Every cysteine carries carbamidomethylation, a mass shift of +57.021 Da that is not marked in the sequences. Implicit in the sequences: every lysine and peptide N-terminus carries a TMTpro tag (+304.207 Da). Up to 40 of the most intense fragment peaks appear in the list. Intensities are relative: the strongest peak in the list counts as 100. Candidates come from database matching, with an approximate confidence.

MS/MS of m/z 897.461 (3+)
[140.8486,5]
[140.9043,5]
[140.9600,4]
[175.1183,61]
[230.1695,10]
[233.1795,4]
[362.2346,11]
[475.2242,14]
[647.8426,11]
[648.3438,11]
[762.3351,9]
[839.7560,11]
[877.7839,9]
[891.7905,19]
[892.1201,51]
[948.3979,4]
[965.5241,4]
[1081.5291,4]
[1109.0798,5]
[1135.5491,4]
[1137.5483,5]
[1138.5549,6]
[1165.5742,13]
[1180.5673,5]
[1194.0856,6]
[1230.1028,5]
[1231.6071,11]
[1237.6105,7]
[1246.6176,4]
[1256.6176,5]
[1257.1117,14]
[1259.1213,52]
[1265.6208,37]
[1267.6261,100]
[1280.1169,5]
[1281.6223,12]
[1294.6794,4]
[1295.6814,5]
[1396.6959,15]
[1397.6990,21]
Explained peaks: none
Best candidate: no confident match

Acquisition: organism=Homo sapiens. Digested with trypsin. MS/MS on Orbitrap Exploris 480, fragmentation by HCD.